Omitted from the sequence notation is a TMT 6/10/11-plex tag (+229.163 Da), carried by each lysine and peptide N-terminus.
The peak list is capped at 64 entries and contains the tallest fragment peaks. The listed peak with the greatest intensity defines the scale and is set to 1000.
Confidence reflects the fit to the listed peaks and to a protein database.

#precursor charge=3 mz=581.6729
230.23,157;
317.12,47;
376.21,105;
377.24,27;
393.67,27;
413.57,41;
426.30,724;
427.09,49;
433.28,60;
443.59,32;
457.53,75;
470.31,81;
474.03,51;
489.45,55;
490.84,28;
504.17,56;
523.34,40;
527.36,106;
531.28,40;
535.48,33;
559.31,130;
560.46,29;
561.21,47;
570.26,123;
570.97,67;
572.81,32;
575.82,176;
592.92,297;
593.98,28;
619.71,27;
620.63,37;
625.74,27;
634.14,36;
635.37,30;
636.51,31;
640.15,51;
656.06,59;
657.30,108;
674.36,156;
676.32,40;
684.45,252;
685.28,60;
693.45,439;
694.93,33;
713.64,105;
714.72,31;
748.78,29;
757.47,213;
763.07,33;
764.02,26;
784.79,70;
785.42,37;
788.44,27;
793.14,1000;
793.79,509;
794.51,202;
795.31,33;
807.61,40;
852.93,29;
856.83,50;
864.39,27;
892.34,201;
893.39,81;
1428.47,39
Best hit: unassigned

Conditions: The material is from Homo sapiens. Conditions of this sample: material: nuclear lysate; extract: streptavidin enrichment of biotin-tagged chromatin proteins. Proteins were cut into peptides with trypsin. Instrument: LTQ Orbitrap, CID. Fragments were measured at unit resolution, so match them within 0.5 m/z.